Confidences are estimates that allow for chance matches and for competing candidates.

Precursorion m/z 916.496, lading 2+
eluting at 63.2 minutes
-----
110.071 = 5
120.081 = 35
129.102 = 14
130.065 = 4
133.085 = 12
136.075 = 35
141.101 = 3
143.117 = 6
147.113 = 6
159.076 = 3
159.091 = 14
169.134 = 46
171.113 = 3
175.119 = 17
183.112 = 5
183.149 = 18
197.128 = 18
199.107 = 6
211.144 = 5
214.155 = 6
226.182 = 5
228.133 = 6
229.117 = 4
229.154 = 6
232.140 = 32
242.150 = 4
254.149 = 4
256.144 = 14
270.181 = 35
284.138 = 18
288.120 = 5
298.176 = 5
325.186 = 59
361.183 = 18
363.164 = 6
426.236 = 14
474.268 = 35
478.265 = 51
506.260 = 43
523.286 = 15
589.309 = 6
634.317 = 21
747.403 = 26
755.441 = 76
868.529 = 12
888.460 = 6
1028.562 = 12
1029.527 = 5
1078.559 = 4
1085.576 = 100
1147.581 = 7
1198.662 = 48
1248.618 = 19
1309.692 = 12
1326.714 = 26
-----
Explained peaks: 175.119 (y1), 232.140 (y2), 361.183 (y3), 474.268 (y4), 755.441 (y7), 868.529 (y8), 1028.562 (y9), 1085.576 (y10), 1198.662 (y11), 1326.714 (y12), 506.260 (b5), 634.317 (b6), 747.403 (b7), 1309.692 (y12-17), 478.265 (a5), 143.117 (int. LG-28), 169.134 (int. PV-28), 171.113 (int. LG), 183.149 (int. IP-28), 197.128 (int. PV), 199.107 (int. PT), 211.144 (int. IP), 214.155 (int. QL-28), 228.133 (int. VQ), 242.150 (int. QL), 298.176 (int. TPV), 325.186 (int. PVQ), 426.236 (int. TPVQ), 523.286 (int. PTPVQ)
Likeliest peptide: (pyro)-QPTPVQLGC(cam)IPAILEGR
Reliability: probable
Formula: C81H134N22O24S
Calculated mass: 1830.9662 Da
Matched intensity: 72%
Cleavages seen: 10 of 16
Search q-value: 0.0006
From protein: Probable ATP-dependent RNA helicase DDX49 (DDX49, Q9Y6V7)
Protein's organism: Homo sapiens
Observed mass: 1830.977 Da

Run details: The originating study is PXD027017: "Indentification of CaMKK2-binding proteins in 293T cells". Derived from Homo sapiens. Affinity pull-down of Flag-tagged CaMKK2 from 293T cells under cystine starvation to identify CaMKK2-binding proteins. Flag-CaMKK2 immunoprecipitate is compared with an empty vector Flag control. Recorded for this sample: strain: HEK293T; material: cells; genotype: Flag empty vector; treatment: pull-down control (Flag empty vector); extract: anti-Flag immunoprecipitate. The digestion used trypsin. For these measurements the instrument was Q Exactive and fragmentation was done by HCD.